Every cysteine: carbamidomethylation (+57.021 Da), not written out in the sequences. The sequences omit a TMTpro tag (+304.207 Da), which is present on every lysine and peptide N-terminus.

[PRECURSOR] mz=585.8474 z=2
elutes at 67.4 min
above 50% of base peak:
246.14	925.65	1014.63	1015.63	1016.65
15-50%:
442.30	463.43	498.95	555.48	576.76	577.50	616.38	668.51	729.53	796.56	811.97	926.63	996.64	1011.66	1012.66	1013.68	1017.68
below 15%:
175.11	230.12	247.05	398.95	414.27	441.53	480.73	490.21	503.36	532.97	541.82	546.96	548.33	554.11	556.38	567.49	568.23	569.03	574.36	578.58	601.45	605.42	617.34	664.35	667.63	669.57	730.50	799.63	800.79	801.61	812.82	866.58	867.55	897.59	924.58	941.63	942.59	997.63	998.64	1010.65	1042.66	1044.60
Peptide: HLLQEAR - 99%
Mass error: -3.3 ppm
Explained intensity: 41%
Bonds covered: 6 of 6
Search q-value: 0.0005
Source protein: Protein transport protein Sec16A (SEC16A, O15027)
Residues: 2015-2021
Measured neutral mass: 1169.680 Da
Residues the ladder does not order: none
Peak labels:
- 175.11: y1
- 246.14: y2
- 398.95: b4²⁺
- 414.27: a1
- 442.30: b1
- 463.43: b5²⁺
- 498.95: b6²⁺
- 503.36: y4
- 555.48: b2
- 576.76: p-H2O²⁺
- 616.38: y5
- 617.34: y5 13C
- 668.51: b3
- 669.57: b3 13C
- 729.53: y6
- 730.50: y6 13C
- 796.56: b4
- 897.59: a5
- 925.65: b5
- 926.63: b5 13C
- 996.64: b6
- 997.63: b6 13C

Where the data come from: Sample: Homo sapiens. Proximity labeling screen to identify signaling partners of the G protein alpha subunit Galphaq in HEK293A cells using TurboID fused to wild-type or constitutively active (Q209L) Galphaq, with a plasma membrane-targeted TurboID-CaaX as a non-specific control, each in triplicate. Biotinylated proteins were captured by streptavidin and quantified by TMT10plex multiplexed LC-MS/MS. Conditions of this sample: strain: HEK293A; material: cells; extract: streptavidin pulldown of biotinylated proteins; multiplexed conditions: Galphaq(Q209L)-TurboID, Galphaq(wild type)-TurboID, TurboID-CaaX control. The peptides come from proteins digested with trypsin. How were the spectra acquired? On Orbitrap Fusion, using CID. Fragment tolerance: 0.5 m/z.